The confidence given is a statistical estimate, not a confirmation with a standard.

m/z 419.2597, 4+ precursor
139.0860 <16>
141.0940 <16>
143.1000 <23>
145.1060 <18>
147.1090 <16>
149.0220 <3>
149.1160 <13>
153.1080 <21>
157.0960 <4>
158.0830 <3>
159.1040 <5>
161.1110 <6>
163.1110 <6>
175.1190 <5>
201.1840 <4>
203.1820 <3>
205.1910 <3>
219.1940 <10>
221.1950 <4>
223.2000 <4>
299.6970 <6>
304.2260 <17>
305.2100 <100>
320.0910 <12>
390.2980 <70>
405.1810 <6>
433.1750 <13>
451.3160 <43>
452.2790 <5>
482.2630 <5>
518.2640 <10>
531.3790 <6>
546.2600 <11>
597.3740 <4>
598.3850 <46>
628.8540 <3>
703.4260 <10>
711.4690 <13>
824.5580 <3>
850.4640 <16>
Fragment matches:
intact tag: 305.2100
a1: 390.2980
y2: 598.3850
y1: 451.3160
b5: 850.4640
y3: 711.4690
int LN(deam)GM(ox): 433.1750
int N(deam)GM(ox): 320.0910
b4: 703.4260
b2: 531.3790
y2++: 299.6970
y4: 824.5580
Proposed peptide: (itraq8)-ILN(deam)GM(ox)ILFK(itraq8) [98%]
Molecular formula: C64[13C]14H132N16[15N]2O19S
Intensity explained: 58%
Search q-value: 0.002
Source protein: Large ribosomal subunit protein uL5c (rpl5, A0T0J1)
Protein positions: 191-199
Protein's organism: Phaeodactylum tricornutum
Order not shown by the fragments: I1-L2, N3-G4

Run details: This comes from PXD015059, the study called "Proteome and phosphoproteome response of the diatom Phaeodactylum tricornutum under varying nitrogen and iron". The sample analysed here came from Phaeodactylum tricornutum. Sample conditions: material: cells. The peptides come from proteins digested with trypsin. Instrument | LTQ Orbitrap Velos.